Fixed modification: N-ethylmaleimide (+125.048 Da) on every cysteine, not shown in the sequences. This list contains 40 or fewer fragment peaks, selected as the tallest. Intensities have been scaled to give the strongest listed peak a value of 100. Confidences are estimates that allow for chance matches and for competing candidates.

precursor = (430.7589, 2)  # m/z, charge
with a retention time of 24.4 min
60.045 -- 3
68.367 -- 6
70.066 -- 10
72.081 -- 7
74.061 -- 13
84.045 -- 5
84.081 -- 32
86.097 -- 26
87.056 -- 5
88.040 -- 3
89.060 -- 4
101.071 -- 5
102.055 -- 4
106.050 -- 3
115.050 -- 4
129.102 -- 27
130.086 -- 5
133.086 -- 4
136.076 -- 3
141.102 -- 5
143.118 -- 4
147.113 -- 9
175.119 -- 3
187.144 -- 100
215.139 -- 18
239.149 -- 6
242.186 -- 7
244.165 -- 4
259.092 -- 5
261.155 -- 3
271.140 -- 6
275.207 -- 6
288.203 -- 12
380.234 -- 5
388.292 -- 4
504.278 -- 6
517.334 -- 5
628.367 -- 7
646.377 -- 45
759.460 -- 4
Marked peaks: 187.144 (a(2)); 646.377 (y(5)); 84.081 (imm K-NH3); 129.102 (y(1)-H2O); 86.097 (imm L/I); 215.139 (b(2)); 74.061 (a(1)); 147.113 (y(1)); 628.367 (y(5)-H2O); 242.186 (internal-LK); 275.207 (y(2)); 517.334 (y(4)); 380.234 (y(6)^2); 84.045 (imm E-H2O); 259.092 (internal-EE); 130.086 (y(1)-NH3); 102.055 (imm E); 388.292 (y(3)); 759.460 (y(6))
Rank 1: TIEELKK (very strong)
PTMs: none
Calculated monoisotopic mass: 859.5015 Da
Precursor mass error: +2.0 ppm
Bond coverage: 6 of 6
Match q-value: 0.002
Precursor neutral mass: 859.503 Da
Order not shown by the fragments: none

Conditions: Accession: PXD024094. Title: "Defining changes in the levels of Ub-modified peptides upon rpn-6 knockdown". The sample analysed here came from Caenorhabditis elegans. Conditions of this sample: material: whole worms; genotype: wild type; time: day 5 of adulthood; extract: diGly (K-ε-GG) peptide enrichment; treatment: rpn-6 RNAi. Proteins were digested with trypsin. The spectra come from Q Exactive HF, and fragmentation was by HCD.